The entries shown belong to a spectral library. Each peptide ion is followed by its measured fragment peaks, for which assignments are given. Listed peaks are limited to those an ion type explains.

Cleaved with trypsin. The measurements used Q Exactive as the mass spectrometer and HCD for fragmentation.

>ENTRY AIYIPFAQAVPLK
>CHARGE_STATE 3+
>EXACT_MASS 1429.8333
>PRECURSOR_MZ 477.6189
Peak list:
	147.113 → 21 y1
	157.134 → 63 a2
	183.149 → 13 int IP-28
	185.129 → 18 b2
	200.103 → 10 int AQ
	211.144 → 10 int IP
	217.134 → 26 int PF-28
	245.128 → 20 int PF
	249.159 → 38 int IY-28
	260.197 → 11 y2
	271.141 → 3 int AQA
	277.155 → 8 int IY
	299.170 → 4 int QAV
	316.164 → 17 int PFA
	339.238 → 3 y3-18
	348.192 → 39 b3
	357.249 → 100 y3
	433.284 → 4 a4
	444.225 → 10 int PFAQ
	456.320 → 19 y4
	461.276 → 9 b4
	485.790 → 15 y9^2
	515.260 → 20 int PFAQA
	527.355 → 16 y5
	558.327 → 10 b5
	614.333 → 14 int PFAQAV
	638.393 → 11 y6-17
	655.417 → 11 y6
	726.451 → 23 y7
	873.519 → 12 y8
Confidence: 0.99